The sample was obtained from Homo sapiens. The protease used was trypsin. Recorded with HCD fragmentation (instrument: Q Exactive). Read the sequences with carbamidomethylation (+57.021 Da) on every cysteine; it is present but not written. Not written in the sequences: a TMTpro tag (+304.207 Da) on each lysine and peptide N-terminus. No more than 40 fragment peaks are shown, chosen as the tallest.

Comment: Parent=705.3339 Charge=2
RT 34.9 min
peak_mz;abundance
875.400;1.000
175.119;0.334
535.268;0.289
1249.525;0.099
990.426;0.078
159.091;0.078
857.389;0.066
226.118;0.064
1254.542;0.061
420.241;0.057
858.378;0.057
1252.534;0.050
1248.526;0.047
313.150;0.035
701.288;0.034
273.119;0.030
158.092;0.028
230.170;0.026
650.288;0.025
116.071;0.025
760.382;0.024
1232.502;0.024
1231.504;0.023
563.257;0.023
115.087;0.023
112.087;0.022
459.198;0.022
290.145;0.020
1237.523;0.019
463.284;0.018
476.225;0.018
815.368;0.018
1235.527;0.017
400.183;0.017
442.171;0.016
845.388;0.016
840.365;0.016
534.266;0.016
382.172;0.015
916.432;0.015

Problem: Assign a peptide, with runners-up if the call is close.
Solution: DDPQSSWDR, high, 99%

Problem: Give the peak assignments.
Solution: {"y1": 175.119, "y2": 290.145, "y3": 476.225, "y4": 563.257, "y5": 650.288, "y7": 875.400, "y8": 990.426, "b1": 420.241, "b2": 535.268, "b4": 760.382, "y1-NH3": 158.092, "y2-NH3": 273.119, "y3-NH3": 459.198, "y7-H2O": 857.389, "y7-NH3": 858.378, "b6-H2O": 916.432, "int(PQ)": 226.118, "int(PQS)": 313.150, "int(PQSS)": 400.183, "int(PQSSWD)": 701.288, "R-NH3 immonium": 112.087, "W immonium": 159.091}